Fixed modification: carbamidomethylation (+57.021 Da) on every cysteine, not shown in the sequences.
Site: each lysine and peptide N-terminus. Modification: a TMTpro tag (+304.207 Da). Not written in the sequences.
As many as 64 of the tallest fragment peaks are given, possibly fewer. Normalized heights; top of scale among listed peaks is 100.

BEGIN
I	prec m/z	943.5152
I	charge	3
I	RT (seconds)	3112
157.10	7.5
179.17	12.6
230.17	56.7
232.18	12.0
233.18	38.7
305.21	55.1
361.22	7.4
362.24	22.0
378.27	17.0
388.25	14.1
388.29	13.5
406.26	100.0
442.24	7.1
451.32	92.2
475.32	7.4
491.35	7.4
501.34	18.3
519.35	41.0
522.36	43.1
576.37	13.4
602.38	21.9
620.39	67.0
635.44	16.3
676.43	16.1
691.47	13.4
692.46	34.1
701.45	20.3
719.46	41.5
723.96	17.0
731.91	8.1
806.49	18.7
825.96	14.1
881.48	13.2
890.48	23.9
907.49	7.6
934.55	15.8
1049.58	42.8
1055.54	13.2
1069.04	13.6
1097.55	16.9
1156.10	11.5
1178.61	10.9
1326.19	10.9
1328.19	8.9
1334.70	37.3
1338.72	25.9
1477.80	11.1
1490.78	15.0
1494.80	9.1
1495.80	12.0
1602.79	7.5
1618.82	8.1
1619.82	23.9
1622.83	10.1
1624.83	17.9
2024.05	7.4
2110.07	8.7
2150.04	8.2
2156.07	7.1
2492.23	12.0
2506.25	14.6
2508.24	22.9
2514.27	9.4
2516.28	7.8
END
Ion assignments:
int(GV)	157.10
tag ion	305.21
a1+	378.27
b1+	406.26
int(EGVR)	442.24
y1+	451.32
a2+	491.35
b2-H2O+	501.34
b2+	519.35
y2+	522.36
b3-H2O+	602.38
b3+	620.39
y3+	635.44
a4+	691.47
y4+	692.46
b4-H2O+	701.45
b4+	719.46
b5+	806.49
y13++	825.96
y14-H2O++	881.48
y14++	890.48
b6+	934.55
b7+	1049.58
y17++	1055.54
b17++	1069.04
b18++	1097.55
b8+	1178.61
b10+	1334.70
y10+	1338.72
y11-NH3+	1477.80
y17+	2110.07
ID: TITVSQDEGVRPSTTMEGLAK
Est. probability: 99%
Molecular formula: C108[13C]14H208N28[15N]4O41S | Precursor error: -0.3 ppm | Share of listed intensity explained: 65% | Bond coverage: 14 of 20 | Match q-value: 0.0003 | Residues the ladder does not order: G9-V10, P12-E17

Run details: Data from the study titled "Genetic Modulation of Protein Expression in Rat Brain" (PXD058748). The sample was sourced from Rattus norvegicus. Sample conditions: material: whole brain. Proteins were subjected to digestion with trypsin. Spectra were recorded on Orbitrap Fusion using HCD fragmentation.